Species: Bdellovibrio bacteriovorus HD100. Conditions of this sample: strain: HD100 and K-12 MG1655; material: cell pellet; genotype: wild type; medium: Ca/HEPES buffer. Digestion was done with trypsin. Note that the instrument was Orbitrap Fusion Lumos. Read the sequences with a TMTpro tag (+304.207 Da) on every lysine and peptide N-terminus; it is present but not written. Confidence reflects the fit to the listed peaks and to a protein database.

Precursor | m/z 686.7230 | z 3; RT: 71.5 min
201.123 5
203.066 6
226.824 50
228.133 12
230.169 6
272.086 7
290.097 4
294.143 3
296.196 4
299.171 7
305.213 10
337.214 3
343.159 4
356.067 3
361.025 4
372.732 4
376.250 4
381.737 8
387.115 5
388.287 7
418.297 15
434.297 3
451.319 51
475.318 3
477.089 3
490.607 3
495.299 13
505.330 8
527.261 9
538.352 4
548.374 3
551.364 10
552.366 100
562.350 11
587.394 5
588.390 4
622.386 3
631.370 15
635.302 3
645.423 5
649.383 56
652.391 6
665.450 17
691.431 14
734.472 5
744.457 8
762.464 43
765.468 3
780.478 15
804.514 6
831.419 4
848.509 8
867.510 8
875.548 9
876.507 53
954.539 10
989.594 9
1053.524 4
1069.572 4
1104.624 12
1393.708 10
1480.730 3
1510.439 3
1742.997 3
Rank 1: LSGSLNLDSSDITK (0.99)
Modified residues: only the fixed ones
Elemental formula: C76[13C]14H154N18[15N]4O31
Bonds covered: 13 of 13
Protein match: Lipid/polyisoprenoid-binding YceI-like domain-containing protein (Bd2836, Q6MJE2)
Protein positions: 34-47
Species: Bdellovibrio bacteriovorus
Measured neutral mass: 2057.147 Da
Stretches of unproven order: none
Peak identities: 451.319 is y1 | 552.366 is y2 | 665.450 is y3 | 780.478 is y4 | 867.510 is y5 | 954.539 is y6 | 1069.572 is y7 | 418.297 is b1 | 505.330 is b2 | 562.350 is b3 | 649.383 is b4 | 762.464 is b5 | 876.507 is b6 | 989.594 is b7 | 1104.624 is b8 | 1393.708 is b11 | 434.297 is y1-NH3 | 381.737 is y4-H2O++ | 631.370 is b4-H2O | 744.457 is b5-H2O | 734.472 is a5 | 848.509 is a6 | 201.123 is internal-SL | 203.066 is internal-DS | 228.133 is internal-LN | 272.086 is internal-DSS-H2O | 290.097 is internal-DSS | 343.159 is internal-NLD | 305.213 is tag ion